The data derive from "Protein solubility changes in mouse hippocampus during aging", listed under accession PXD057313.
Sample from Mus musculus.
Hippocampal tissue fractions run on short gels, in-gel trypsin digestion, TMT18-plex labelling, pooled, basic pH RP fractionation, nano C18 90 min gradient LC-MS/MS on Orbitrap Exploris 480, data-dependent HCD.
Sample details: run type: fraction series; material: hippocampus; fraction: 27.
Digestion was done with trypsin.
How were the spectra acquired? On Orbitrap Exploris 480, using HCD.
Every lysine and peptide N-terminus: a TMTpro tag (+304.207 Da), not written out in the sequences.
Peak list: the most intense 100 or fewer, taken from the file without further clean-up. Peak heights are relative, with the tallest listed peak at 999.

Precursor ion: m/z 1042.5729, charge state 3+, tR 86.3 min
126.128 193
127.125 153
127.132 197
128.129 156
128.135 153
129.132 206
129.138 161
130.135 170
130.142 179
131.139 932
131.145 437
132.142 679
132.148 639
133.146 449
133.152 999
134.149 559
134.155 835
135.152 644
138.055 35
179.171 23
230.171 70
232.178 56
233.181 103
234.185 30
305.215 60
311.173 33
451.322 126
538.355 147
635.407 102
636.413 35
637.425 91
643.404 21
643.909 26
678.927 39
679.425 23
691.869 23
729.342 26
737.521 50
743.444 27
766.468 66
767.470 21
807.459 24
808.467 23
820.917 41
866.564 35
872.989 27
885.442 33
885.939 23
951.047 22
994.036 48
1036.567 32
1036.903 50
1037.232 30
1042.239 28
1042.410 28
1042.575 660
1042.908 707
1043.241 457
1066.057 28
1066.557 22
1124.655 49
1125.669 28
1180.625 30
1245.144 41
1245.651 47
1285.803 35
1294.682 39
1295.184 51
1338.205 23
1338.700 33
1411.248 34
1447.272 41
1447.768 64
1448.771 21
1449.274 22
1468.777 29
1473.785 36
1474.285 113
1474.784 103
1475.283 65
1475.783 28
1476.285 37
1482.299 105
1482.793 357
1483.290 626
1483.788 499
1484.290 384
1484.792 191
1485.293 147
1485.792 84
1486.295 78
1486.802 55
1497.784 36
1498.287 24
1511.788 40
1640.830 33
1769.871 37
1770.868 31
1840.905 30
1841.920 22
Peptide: KEEEEEEEEASKEVSK
Est. probability: 0.99
Theoretical neutral mass: 3124.6770 Da
Precursor mass error: +6.4 ppm
Backbone bonds with an ion: 13 of 15
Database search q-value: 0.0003
From protein: Alpha-internexin (Ina, P46660)
Protein positions: 448-463
Species: Mus musculus
Fragment assignments:
133.152 → tag reporter
131.139 → tag reporter
134.155 → tag reporter
1042.908 → precursor+++ iso1
132.142 → tag reporter
1042.575 → precursor+++
135.152 → tag reporter
132.148 → tag reporter
134.149 → tag reporter
1483.788 → a7
1043.241 → precursor+++ iso2
133.146 → tag reporter
131.145 → tag reporter
129.132 → tag reporter
127.132 → tag reporter
126.128 → tag reporter
1484.792 → a7 iso1
130.142 → tag reporter
130.135 → tag reporter
129.138 → tag reporter
128.129 → tag reporter
128.135 → tag reporter
127.125 → tag reporter
538.355 → y2
451.322 → y1
637.425 → y3
1485.792 → a7 iso2
766.468 → y4
305.215 → whole tag
1486.802 → a7 iso3
1295.184 → b14++ iso1
737.521 → b1
1036.903 → precursor-H2O+++ iso1
1124.655 → b4
1245.651 → b13++ iso1
1245.144 → b13++
820.917 → b8++
1511.788 → b7
678.927 → y7++
1294.682 → b14++
1769.871 → b9
1285.803 → y6
866.564 → b2
885.442 → b9++
1640.830 → b8
1338.700 → b15++ iso1
1036.567 → precursor-H2O+++
1770.868 → b9 iso1
1840.905 → b10
1180.625 → b12++
1037.232 → precursor-H2O+++ iso2
1066.057 → y13++
743.444 → y8++
643.909 → y6++ iso1
691.869 → b6++
1338.205 → b15++
679.425 → y7++ iso1
885.939 → b9++ iso1
1066.557 → y13++ iso1
1841.920 → b10 iso1
643.404 → y6++
767.470 → y4 iso1